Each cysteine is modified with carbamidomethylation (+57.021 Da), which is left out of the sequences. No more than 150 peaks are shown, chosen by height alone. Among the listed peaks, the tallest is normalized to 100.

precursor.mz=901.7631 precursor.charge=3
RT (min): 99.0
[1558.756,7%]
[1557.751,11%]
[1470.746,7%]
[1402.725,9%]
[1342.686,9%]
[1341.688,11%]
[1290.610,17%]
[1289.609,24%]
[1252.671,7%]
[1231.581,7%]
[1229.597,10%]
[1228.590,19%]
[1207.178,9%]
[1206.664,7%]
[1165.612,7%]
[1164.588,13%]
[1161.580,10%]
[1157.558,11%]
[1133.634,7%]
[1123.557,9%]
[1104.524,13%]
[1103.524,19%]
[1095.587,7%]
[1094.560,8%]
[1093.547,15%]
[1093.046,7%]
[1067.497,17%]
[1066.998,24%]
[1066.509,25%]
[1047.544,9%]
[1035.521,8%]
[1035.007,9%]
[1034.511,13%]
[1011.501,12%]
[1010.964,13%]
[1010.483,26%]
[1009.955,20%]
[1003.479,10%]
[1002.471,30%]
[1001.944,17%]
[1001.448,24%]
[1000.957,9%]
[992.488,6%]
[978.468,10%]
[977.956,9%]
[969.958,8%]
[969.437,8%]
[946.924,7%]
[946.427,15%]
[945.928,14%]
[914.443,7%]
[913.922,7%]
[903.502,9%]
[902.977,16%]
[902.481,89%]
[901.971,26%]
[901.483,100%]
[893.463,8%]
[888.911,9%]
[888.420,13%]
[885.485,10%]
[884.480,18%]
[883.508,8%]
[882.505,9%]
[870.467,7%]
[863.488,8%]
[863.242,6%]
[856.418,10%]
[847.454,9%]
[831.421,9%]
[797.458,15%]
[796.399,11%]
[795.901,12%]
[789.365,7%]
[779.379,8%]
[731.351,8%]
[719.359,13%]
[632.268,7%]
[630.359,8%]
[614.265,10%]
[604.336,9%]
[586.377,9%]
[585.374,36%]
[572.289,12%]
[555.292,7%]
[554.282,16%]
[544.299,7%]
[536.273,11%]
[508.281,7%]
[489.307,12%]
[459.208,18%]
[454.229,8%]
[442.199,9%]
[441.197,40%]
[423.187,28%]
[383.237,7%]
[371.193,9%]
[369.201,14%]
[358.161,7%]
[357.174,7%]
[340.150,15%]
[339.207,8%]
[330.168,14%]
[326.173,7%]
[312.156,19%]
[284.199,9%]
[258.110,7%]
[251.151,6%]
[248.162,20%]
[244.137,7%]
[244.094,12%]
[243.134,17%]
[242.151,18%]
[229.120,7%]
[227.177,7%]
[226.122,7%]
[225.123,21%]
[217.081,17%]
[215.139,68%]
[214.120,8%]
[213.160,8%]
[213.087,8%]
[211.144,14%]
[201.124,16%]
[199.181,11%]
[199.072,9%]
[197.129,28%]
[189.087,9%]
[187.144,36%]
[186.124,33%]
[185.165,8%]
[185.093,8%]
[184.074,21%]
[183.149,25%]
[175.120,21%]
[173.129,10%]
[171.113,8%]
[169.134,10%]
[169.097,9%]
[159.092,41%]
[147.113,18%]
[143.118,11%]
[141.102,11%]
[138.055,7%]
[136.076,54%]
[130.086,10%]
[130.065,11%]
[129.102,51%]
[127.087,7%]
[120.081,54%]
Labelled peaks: 147.113 (y1), 248.162 (y2), 489.307 (y4), 604.336 (y5), 719.359 (y6), 847.454 (y7), 1157.558 (y9), 1228.590 (y10), 1341.688 (y11), 1470.746 (y12), 1557.751 (y13), 779.379 (y13²⁺), 888.420 (y15²⁺), 945.928 (y16²⁺), 1009.955 (y17²⁺), 1066.509 (y18²⁺), 243.134 (b2), 358.161 (b3), 459.208 (b4), 572.289 (b5), 129.102 (y1-H2O), 130.086 (y1-NH3), 992.488 (y8-H2O), 1164.588 (y10-CH4SO), 856.418 (y15-CH4SO²⁺), 977.956 (y17-CH4SO²⁺), 1000.957 (y17-H2O²⁺), 1001.448 (y17-NH3²⁺), 225.123 (b2-H2O), 340.150 (b3-H2O), 441.197 (b4-H2O), 554.282 (b5-H2O), 215.139 (a2), 330.168 (a3), 544.299 (a5), 136.076 (imm(Y)), 244.137 (b2 iso1), 442.199 (b4-H2O iso1), 946.427 (y16²⁺ iso1), 946.924 (y16²⁺ iso2), 1001.944 (y17-NH3²⁺ iso1), 1229.597 (y10 iso1), 1342.686 (y11 iso1), 1558.756 (y13 iso1)
Interpretation: ELDTLIQDSMSELAM[Oxidation]YKDDLQTK (0.99)
PTMs: oxidation on M15 | Chemical formula: C114H187N27O44S2 | Mass error: +0.3 ppm | Share of listed intensity explained: 32% | Backbone bonds with an ion: 18 of 22 | Neutral mass: 2702.267 Da

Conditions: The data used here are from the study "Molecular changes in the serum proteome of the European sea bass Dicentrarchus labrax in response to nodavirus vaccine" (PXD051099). In terms of species, the sample is from Dicentrarchus labrax. Sample details: material: blood serum. Digestion protease: trypsin. The mass spectrometer was Orbitrap Exploris 480.